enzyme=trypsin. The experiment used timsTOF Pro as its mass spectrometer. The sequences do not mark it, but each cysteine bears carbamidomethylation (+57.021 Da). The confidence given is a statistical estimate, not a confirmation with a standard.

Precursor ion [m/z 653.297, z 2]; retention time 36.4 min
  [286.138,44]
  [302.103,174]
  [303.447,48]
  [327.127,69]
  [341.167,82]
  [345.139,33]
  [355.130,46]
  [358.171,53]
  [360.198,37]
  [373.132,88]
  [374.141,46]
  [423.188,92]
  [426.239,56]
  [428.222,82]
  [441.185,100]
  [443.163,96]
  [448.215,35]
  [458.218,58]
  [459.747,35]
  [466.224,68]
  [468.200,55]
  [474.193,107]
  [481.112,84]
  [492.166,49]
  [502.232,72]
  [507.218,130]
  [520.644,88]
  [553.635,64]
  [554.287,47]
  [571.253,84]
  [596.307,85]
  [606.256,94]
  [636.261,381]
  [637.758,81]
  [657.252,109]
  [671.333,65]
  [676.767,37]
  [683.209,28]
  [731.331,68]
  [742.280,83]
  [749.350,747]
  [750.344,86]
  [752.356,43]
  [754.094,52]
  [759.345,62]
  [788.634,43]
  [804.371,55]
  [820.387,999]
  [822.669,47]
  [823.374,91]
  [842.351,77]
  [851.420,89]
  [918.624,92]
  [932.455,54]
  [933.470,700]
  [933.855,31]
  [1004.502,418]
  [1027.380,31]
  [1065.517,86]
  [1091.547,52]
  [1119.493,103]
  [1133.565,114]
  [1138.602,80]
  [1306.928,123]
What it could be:
1) GDEALALECAEK (99%)
Modifications: only the fixed ones
Calculated monoisotopic mass: 1304.5918 Da
Explained intensity: 53%
Bond coverage: 7 of 11
Observed mass: 1304.579 Da
Order not shown by the fragments: G1-D2, C9-K12
Assignments: y4 (507.218); y5 (636.261); y6 (749.350); y7 (820.387); y8 (933.470); y9 (1004.502); y10 (1133.565); b3 (302.103); b4 (373.132); y6-18 (731.331); b4-18 (355.130); b5-18 (468.200); a4 (345.139)